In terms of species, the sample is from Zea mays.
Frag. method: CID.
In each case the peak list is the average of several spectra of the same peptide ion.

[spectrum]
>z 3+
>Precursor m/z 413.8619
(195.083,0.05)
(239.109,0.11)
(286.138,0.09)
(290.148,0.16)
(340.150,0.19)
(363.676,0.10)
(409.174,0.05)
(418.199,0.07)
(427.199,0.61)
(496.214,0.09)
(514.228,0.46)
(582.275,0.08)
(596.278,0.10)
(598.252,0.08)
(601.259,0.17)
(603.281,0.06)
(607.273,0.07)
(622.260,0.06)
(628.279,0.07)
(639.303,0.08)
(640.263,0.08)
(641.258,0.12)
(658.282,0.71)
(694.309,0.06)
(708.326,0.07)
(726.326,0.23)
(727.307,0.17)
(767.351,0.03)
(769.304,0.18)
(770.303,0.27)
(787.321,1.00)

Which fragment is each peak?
[(239.109, "b2"), (290.148, "y2"), (340.150, "b3"), (363.676, "b7²⁺"), (427.199, "y3"), (496.214, "y4-H2O"), (514.228, "y4"), (582.275, "b5"), (601.259, "y5"), (639.303, "b6"), (640.263, "y6-H2O"), (641.258, "y6-NH3"), (658.282, "y6"), (708.326, "b7-H2O"), (726.326, "b7"), (769.304, "y7-H2O"), (770.303, "y7-NH3"), (787.321, "y7")]

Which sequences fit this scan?
THTLEGSSHDR
Confidence: confident
Lower-ranked matches: none

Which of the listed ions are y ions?
y2, y3, y4, y5, y6 and y7.

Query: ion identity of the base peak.
The peak at m/z 787.321 is the ion y7, which here means the last 7 residues (EGSSHDR), charge 1+.